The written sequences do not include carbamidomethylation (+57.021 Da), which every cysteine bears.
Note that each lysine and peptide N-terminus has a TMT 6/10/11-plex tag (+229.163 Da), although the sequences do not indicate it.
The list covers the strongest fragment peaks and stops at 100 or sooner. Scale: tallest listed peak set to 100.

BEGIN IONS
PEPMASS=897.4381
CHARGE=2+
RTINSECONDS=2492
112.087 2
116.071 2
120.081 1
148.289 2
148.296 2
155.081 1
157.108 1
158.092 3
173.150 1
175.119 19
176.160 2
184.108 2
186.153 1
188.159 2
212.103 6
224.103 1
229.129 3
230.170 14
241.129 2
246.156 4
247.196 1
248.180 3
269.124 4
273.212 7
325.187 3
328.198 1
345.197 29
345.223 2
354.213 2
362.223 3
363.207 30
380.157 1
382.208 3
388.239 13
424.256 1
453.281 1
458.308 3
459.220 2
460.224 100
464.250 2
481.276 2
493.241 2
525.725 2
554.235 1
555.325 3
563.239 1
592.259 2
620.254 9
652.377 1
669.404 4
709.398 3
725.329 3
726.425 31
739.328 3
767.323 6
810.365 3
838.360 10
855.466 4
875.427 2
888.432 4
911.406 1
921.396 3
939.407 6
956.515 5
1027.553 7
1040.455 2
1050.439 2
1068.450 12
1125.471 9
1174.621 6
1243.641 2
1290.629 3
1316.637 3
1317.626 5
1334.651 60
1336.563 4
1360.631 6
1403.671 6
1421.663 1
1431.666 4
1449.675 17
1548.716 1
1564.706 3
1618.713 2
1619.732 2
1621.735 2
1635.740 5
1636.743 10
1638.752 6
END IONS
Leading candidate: DN[+0.9840]CFATEGPNLVAR
Confidence: 0.99
Elemental formula: C73[13C]4H121N20[15N]O26S
Precursor mass error: -0.0 ppm
Intensity explained: 72%
Species: Rattus norvegicus
Neutral mass: 1792.862 Da
Order taken from the database: P9-N10
Peaks accounted for: 460.224 is b2, 1334.651 is y12, 726.425 is y7, 345.197 is b1, 175.119 is y1, 230.170 is tag ion, 1068.450 is b7, 838.360 is b5, 1125.471 is b8, 620.254 is b3, 1027.553 is y10, 1174.621 is y11, 212.103 is int(PN), 939.407 is b6, 767.323 is b4, 956.515 is y9, 1317.626 is y12-NH3, 1336.563 is b10, 269.124 is int(GPN), 669.404 is y6, 246.156 is y2, 888.432 is precursor-H2O^2, 855.466 is y8, 229.129 is y2-NH3, 739.328 is a4, 325.187 is int(PNL), 921.396 is b6-H2O, 709.398 is y7-NH3, 555.325 is y5-NH3, 1316.637 is y12-H2O, 158.092 is y1-NH3, 382.208 is int(GPNL), 458.308 is y4, 810.365 is a5, 345.223 is y3, 1050.439 is b7-H2O, 1040.455 is a7, 112.087 is immonium R-NH3, 592.259 is a3, 184.108 is int(PN-CO), 120.081 is immonium F, 155.081 is int(GP), 1548.716 is b12, 157.108 is y1-H2O, 328.198 is y3-NH3, 424.256 is int(PNLV), 652.377 is y6-NH3

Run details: Derived from Rattus norvegicus. The protease used was trypsin. Acquisition details: instrument Q Exactive, fragmentation HCD.